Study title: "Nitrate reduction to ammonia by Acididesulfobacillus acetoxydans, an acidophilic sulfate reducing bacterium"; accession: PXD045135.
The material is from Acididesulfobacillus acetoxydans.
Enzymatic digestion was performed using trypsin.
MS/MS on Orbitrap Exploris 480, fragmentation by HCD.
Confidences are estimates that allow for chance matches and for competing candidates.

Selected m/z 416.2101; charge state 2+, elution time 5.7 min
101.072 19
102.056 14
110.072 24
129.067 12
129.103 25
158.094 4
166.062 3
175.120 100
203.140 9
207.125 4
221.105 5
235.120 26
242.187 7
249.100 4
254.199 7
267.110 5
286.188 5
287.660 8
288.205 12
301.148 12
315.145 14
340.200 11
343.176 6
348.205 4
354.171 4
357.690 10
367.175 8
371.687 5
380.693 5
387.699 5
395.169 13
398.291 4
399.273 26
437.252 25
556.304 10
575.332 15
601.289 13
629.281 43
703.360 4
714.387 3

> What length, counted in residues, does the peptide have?
The peptide is 8 residues long.

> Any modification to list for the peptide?
No modifications to list.

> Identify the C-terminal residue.
Alanine (A)

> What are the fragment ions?
203.140	y2
340.200	y3
437.252	y4
287.660	y5++
703.360	y6
387.699	y7++
129.067	b2
395.169	b4
629.281	b6
315.145	b6++
371.687	b7++
343.176	y6-H2O++
101.072	a2
367.175	a4
601.289	a6
348.205	PHL internal
102.056	immonium E
110.072	immonium H

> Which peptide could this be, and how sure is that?
* GAEHPHLA: 99%

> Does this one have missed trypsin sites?
None were missed.